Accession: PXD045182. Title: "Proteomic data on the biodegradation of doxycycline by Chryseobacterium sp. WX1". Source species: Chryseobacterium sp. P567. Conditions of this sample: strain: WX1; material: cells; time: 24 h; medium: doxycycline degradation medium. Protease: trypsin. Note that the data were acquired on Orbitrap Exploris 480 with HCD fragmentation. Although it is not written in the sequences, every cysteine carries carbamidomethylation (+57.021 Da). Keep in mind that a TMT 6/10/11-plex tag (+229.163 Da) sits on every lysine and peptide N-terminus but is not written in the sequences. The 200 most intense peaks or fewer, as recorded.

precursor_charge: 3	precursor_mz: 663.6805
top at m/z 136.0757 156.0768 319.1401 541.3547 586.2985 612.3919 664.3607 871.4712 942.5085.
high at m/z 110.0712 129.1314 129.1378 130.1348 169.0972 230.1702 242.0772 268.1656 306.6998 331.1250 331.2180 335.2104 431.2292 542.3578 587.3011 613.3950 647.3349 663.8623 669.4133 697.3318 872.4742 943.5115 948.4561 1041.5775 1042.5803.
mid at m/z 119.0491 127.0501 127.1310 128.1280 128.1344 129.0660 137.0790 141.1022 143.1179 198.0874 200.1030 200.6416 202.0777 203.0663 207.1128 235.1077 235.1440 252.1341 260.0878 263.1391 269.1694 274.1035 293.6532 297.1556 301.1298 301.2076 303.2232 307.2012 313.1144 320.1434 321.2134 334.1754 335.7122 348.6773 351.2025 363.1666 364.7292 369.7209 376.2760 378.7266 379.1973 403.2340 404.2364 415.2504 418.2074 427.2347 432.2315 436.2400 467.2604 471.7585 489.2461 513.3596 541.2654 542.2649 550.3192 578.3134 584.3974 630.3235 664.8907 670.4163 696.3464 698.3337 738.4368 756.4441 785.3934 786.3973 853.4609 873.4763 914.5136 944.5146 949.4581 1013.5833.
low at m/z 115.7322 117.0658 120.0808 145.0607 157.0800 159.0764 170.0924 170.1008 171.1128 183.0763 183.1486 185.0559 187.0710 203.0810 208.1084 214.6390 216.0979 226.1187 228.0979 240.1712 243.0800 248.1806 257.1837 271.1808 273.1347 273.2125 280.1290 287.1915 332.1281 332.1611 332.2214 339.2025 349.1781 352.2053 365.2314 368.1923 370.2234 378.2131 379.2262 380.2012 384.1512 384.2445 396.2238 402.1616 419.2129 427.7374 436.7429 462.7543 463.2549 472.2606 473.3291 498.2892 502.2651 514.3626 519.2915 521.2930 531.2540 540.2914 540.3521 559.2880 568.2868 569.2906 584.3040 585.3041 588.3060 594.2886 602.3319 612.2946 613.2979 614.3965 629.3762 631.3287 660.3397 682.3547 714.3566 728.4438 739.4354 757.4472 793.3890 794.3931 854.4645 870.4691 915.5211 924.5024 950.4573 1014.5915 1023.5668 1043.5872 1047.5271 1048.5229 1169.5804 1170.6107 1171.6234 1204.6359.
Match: TPLAGSDAVYAQPAVYH 0.99
Precursor mass error: -0.5 ppm
Matched intensity: 74%
Backbone bonds with an ion: 15 of 16
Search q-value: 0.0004
Precursor neutral mass: 1988.020 Da
Specificity: one end was not made by the enzyme
Stretches of unproven order: P2-L3
Explained peaks:
110.0712 → immonium H
117.0658 → int GS-CO
127.0501 → int GS-H2O
127.1310 → reporter
128.1280 → reporter
128.1344 → reporter
129.0660 → int AG
129.1314 → reporter
129.1378 → reporter
130.1348 → reporter
136.0757 → immonium Y
137.0790 → immonium Y isotope
141.1022 → int PA-CO
143.1179 → int AV-CO
145.0607 → int GS
156.0768 → y1
157.0800 → y1 isotope
159.0764 → int DA-CO
169.0972 → int PA
170.1008 → int PA isotope
171.1128 → int AV
185.0559 → int SD-H2O
187.0710 → int DA
198.0874 → int AGS-H2O
200.1030 → int AQ
203.0663 → int SD
207.1128 → int YA-CO
216.0979 → int AGS
226.1187 → int QP
230.1702 → tag ion
235.1077 → int YA
235.1440 → int VY-CO
242.0772 → int GSD-H2O
243.0800 → int GSD-H2O isotope
260.0878 → int GSD
263.1391 → int VY
268.1656 → int PAV
269.1694 → int PAV isotope
274.1035 → int SDA
293.6532 → y5^2+
297.1556 → int AQP
301.1298 → y2-H2O
303.2232 → a1
319.1401 → y2
320.1434 → y2 isotope
331.1250 → int AGSD
331.2180 → b1
332.1281 → int AGSD isotope
332.2214 → b1 isotope
334.1754 → int AVY
339.2025 → int PLAG
363.1666 → int YAQ
368.1923 → int AQPA
396.2238 → int QPAV
418.2074 → y3
419.2129 → y3 isotope
431.2292 → int PAVY
432.2315 → int PAVY isotope
489.2461 → y4
513.3596 → a3
514.3626 → a3 isotope
541.2654 → int PLAGSD
541.3547 → b3
542.2649 → int PLAGSD isotope
542.3578 → b3 isotope
584.3974 → a4
586.2985 → y5
587.3011 → y5 isotope
588.3060 → y5 2nd isotope
612.3919 → b4
613.3950 → b4 isotope
614.3965 → b4 2nd isotope
669.4133 → b5
670.4163 → b5 isotope
697.3318 → y6-NH3
698.3337 → y6-NH3 isotope
714.3566 → y6
738.4368 → b6-H2O
739.4354 → b6-H2O isotope
756.4441 → b6
757.4472 → b6 isotope
785.3934 → y7
786.3973 → y7 isotope
853.4609 → b7-H2O
854.4645 → b7-H2O isotope
871.4712 → b7
872.4742 → b7 isotope
873.4763 → b7 2nd isotope
914.5136 → a8
915.5211 → a8 isotope
924.5024 → b8-H2O
942.5085 → b8
943.5115 → b8 isotope
944.5146 → b8 2nd isotope
948.4561 → y8
949.4581 → y8 isotope
950.4573 → y8 2nd isotope
1013.5833 → a9
1014.5915 → a9 isotope
1023.5668 → b9-H2O
1041.5775 → b9
1042.5803 → b9 isotope
1043.5872 → b9 2nd isotope
1047.5271 → y9
1048.5229 → y9 isotope
1204.6359 → b10